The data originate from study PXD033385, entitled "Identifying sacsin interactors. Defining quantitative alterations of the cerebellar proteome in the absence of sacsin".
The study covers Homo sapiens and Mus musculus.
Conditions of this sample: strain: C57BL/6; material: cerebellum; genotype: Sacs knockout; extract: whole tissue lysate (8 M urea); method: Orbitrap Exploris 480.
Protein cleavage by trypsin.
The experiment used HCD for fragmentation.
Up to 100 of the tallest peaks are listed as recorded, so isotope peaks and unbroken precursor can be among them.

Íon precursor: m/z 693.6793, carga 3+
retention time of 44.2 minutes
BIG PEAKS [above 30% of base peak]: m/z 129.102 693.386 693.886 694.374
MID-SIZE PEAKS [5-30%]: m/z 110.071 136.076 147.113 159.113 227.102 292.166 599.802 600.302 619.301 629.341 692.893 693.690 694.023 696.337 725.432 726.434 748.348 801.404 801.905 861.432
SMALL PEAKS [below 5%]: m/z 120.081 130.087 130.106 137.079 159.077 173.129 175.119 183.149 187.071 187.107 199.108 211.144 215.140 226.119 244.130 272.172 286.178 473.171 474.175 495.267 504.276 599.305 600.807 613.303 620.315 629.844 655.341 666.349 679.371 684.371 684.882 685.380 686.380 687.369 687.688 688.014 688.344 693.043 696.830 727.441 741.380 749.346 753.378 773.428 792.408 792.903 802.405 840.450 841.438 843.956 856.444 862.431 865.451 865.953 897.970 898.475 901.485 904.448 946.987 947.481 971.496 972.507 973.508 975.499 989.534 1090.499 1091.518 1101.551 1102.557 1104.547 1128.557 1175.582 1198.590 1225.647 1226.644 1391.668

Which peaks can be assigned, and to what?
175.119,y1 +R
504.276,y4 +EVT
619.301,y5 +D
748.348,y6 +E
861.432,y7 +I
989.534,y8 +K
495.267,y8^2
1104.547,y9 +D
1175.582,y10 +A
1391.668,y12 +TD
696.337,y12^2
801.404,y14^2 +PI
865.451,y15^2 +K
946.987,y16^2 +Y
655.341,y17^3 +A
187.071,b2 +DA
904.448,b8
1090.499,b10 +AD
666.349,b12^2 +KI
244.130,y4-17^2
972.507,y8-17
792.408,y14-18^2
856.444,y15-18^2
159.077,a2
687.688,prec-18^3
688.014,prec-17^3
183.149,int. PI-28
211.144,int. PI
215.140,int. IT
292.166,int. YK
136.076,imm(Y)
137.079,imm(Y) M+1
688.344,prec-17^3 M+1
749.346,y6 M+1
792.903,y14-18^2 M+1
801.905,y14^2 M+1
802.405,y14^2 M+2
862.431,y7 M+1
865.953,y15^2 M+1
947.481,y16^2 M+1
973.508,y8-17 M+1

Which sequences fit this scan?
DAYKPITDADKIEDEVTR [0.99]